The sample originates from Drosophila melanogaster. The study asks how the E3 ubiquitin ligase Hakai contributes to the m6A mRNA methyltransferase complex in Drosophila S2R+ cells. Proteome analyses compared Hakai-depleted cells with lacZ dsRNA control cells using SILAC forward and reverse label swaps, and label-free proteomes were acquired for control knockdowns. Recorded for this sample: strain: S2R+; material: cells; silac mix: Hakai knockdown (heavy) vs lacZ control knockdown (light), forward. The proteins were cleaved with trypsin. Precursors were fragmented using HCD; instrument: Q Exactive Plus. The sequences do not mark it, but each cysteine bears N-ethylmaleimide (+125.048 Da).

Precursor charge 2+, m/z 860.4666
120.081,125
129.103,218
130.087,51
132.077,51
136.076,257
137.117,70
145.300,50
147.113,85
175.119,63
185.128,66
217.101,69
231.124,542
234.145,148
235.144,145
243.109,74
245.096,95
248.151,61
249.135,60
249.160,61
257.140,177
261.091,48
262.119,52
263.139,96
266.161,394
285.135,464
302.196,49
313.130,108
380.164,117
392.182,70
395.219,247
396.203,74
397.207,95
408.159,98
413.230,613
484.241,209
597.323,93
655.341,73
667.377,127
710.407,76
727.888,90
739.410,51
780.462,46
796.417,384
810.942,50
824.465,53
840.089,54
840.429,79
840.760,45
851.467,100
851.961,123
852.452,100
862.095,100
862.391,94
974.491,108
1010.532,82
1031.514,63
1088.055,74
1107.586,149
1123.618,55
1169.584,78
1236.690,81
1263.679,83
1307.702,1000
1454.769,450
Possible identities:
#1 KHFPSINWLISYSK [99%]
PTMs: none
Elemental formula: C83H122N20O20
Monoisotopic mass: 1718.9144 Da
Precursor error: +2.5 ppm
Cleavages seen: 7 of 13
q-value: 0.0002
Measured neutral mass: 1718.919 Da
Annotation:
120.081  F immonium
129.103  y1-18
130.087  y1-17
136.076  Y immonium
147.113  y1
234.145  y2
248.151  b2-18
249.135  b2-17
257.140  int HF-28
266.161  b2
285.135  int HF
395.219  b3-18
396.203  b3-17
397.207  y3
413.230  b3
484.241  y4
727.888  y12^2+
796.417  y13^2+
851.467  precursor-18^2+
1236.690  b10
1307.702  y11
1454.769  y12